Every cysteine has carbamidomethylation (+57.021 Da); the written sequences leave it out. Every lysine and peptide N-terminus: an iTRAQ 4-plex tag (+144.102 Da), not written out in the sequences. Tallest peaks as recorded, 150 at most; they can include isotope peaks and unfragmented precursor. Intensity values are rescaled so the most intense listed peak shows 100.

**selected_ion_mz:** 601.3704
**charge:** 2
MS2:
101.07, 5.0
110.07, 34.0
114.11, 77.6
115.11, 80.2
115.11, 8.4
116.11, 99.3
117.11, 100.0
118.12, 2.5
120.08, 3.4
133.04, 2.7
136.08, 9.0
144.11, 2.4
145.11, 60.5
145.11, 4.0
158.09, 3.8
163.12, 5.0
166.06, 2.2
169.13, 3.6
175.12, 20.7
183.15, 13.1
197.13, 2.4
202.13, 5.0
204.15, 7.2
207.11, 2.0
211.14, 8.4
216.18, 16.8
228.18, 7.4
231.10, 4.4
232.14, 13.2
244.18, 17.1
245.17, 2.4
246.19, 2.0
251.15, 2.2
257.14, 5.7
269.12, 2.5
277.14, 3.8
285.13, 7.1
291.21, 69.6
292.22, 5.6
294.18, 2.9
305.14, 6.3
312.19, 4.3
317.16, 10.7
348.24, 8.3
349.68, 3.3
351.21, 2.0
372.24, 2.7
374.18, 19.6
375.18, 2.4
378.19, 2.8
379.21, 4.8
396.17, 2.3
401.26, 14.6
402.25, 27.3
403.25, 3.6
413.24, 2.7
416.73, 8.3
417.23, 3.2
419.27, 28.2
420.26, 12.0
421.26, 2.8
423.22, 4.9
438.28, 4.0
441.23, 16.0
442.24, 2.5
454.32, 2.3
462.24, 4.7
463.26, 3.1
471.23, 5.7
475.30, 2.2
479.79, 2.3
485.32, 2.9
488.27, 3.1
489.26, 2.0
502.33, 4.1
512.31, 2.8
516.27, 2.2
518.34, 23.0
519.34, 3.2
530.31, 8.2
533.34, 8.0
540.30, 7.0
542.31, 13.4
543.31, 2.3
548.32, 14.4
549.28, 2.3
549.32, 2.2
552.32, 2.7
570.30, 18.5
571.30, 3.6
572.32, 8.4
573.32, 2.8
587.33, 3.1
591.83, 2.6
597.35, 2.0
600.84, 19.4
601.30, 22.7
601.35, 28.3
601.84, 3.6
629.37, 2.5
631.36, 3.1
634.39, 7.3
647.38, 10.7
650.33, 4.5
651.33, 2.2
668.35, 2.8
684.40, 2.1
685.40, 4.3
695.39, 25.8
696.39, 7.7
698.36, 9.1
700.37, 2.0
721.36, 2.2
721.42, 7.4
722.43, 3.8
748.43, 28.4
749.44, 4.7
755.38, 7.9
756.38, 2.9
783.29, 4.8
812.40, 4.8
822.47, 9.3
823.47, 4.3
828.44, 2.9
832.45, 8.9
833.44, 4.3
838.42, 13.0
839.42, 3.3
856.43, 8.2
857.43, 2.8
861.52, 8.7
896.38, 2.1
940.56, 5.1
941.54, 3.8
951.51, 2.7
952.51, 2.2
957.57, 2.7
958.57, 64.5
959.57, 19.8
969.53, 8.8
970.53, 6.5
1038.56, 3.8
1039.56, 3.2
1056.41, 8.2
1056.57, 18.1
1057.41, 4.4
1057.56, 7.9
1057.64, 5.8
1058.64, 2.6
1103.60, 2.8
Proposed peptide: VPLTEVQK (very strong)
Modified residues: only the fixed ones | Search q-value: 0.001 | Taxon: Mus musculus | Observed mass: 1200.726 Da | Order not shown by the fragments: none
Peak identities: y1 +K (291.21) | y2 +Q (419.27) | y3 +V (518.34) | y4 +E (647.38) | y5 +T (748.43) | y6 +L (861.52) | y7 +P (958.57) | y7²⁺ (479.79) | b1 +V (244.18) | b3 +PL (454.32) | b5 +TE (684.40) | y2-H2O (401.26) | y2-NH3 (402.25) | y4-H2O (629.37) | y7-H2O (940.56) | y7-NH3 (941.54) | a1 (216.18) | internal PLT-H2O (294.18) | internal PLT (312.19) | internal PLTE (441.23) | internal PLTEV (540.30) | immonium Q (101.07) | intact tag (145.11) | reporter ion (114.11) | reporter ion (115.11) | reporter ion (115.11) | reporter ion (116.11) | reporter ion (117.11) | reporter ion isotope (118.12) | y1 isotope (292.22) | y2-NH3 isotope (403.25) | internal PLTE isotope (442.24) | y3 isotope (519.34) | y5 isotope (749.44) | y7 isotope (959.57)

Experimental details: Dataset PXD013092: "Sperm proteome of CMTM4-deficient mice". The sample was prepared from Mus musculus. Sample details: material: sperm; itraq mix: Cmtm4 knockout and wild type. Proteolytic enzyme: trypsin. Measurements were performed with Q Exactive as the instrument.